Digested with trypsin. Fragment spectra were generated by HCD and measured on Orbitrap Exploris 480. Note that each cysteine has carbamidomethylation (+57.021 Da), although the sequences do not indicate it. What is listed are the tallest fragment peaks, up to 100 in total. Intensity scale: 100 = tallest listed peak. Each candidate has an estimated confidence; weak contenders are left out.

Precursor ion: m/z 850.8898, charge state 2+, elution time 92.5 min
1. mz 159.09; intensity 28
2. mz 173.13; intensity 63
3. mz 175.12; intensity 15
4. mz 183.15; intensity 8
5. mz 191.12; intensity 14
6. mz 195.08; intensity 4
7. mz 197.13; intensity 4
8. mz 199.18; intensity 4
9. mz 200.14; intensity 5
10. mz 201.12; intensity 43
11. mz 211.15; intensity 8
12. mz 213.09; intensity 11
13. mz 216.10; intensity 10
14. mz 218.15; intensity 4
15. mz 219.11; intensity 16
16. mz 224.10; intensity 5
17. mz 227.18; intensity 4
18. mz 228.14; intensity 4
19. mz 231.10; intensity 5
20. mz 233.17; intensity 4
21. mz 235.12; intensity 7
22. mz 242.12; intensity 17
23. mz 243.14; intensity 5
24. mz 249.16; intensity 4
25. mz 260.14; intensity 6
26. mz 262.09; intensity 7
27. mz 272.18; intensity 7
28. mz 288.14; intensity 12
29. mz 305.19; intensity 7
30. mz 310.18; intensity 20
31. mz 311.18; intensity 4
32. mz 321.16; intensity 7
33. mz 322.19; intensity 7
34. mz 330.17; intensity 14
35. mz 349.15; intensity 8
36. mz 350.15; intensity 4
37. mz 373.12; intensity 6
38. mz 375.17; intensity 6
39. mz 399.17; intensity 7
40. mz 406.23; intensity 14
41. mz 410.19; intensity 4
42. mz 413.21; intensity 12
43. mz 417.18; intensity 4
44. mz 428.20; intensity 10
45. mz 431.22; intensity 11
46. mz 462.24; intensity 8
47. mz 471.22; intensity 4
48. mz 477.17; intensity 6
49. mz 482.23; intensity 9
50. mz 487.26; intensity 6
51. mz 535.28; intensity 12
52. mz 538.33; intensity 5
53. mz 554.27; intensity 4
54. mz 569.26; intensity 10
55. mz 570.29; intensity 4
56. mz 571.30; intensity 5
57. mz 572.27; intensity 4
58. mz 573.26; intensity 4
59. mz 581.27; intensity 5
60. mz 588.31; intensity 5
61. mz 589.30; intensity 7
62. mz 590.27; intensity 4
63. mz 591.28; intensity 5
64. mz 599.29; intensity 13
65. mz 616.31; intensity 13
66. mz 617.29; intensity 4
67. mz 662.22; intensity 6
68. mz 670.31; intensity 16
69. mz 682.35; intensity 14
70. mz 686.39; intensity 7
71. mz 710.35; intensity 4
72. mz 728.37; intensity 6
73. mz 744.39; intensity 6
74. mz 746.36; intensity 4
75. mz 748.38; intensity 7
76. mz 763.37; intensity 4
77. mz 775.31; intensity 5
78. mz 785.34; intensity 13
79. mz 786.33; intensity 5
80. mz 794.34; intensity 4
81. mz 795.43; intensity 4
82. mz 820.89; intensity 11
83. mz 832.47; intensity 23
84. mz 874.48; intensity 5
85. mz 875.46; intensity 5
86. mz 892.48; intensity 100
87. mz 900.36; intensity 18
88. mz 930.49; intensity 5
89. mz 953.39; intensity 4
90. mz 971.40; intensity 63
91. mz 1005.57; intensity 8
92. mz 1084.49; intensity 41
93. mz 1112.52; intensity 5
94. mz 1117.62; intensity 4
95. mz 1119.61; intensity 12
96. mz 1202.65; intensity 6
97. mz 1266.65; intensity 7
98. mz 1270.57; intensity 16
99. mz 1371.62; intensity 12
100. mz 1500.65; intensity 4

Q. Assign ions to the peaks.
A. y2 +YK at 310.18, y4 +GD at 482.23, y5 +S at 569.26, y6 +T at 670.31, y7 +D at 785.34, y8 +D at 900.36, y9 +A at 971.40, y10 +I at 1084.49, y11 +W at 1270.57, y12 +T at 1371.62, y13 +E at 1500.65, b2 +SL at 201.12, b3 +E at 330.17, b4 +T at 431.22, b5 +W at 617.29, y9-H2O at 953.39, b4-H2O at 413.21, b5-H2O at 599.29, a2 at 173.13, a5 at 589.30, internal-ETW-H2O at 399.17, internal-ETW at 417.18, Imm-W at 159.09

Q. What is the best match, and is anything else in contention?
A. SLETWIADDTSGDYK
Est. probability: 0.99
Could also be: none in contention

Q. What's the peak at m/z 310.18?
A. m/z 310.18 = y2; the last 2 residues (YK), charge 1+.

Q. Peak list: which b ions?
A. b2, b3, b4 and b5.

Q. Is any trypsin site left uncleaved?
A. None present.